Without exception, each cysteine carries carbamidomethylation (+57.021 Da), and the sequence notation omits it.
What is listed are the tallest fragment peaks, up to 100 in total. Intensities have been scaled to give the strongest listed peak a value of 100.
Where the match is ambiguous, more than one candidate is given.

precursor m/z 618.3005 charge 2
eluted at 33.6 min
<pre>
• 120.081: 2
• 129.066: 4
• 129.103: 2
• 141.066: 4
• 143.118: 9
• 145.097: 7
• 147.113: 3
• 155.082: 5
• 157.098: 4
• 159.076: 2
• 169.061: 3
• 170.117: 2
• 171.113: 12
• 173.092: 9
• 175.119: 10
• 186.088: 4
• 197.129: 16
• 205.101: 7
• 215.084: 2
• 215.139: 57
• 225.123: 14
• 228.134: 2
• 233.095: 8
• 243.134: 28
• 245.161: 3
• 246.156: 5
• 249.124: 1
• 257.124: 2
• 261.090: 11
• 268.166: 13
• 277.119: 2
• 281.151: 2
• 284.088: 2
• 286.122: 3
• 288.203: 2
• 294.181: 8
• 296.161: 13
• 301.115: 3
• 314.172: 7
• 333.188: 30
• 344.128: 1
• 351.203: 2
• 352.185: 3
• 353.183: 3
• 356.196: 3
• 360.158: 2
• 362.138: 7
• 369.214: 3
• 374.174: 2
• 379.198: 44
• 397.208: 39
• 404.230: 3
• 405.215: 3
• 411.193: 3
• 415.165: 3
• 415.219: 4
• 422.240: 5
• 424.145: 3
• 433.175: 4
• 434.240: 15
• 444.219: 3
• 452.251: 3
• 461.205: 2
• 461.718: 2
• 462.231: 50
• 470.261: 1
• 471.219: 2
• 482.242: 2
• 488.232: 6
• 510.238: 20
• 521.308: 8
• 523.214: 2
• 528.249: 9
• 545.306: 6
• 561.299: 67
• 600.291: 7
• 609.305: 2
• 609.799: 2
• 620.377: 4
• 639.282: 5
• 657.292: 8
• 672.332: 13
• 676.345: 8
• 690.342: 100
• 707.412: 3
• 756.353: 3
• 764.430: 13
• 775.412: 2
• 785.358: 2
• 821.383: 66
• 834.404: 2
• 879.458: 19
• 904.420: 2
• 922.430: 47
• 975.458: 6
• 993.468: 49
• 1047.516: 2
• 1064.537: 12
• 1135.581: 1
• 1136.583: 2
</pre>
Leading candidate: ELATMEVESAR (confidence 99%)
Elemental formula: C50H86N14O20S; Monoisotopic mass: 1234.5864 Da; Bonds covered: 9 of 10; Species: Homo sapiens; Neutral mass: 1234.586 Da
Peak identities:
141.066  int SA-H2O
145.097  int AT-CO
155.082  int AT-H2O
159.076  int SA
173.092  int AT
175.119  y1
205.101  int TM-CO
215.084  int TM-H2O
215.139  a2
225.123  b2-H2O
233.095  int TM
243.134  b2
246.156  y2
261.090  int ME
281.151  y5++
296.161  b3-H2O
314.172  b3
333.188  y3
344.128  int TME-H2O
360.158  int MEV
362.138  int TME
397.208  b4-H2O
411.193  y7++
415.219  b4
433.175  int ATME
444.219  y4-H2O
461.205  int TMEV
461.718  y8++
462.231  y4
488.232  y9-H2O++
528.249  b5-H2O
561.299  y5
657.292  b6-H2O
672.332  y6-H2O
690.342  y6
756.353  b7-H2O
821.383  y7
904.420  y8-H2O
922.430  y8
975.458  y9-H2O
993.468  y9

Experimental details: Species: Homo sapiens. The method of fragmentation was HCD.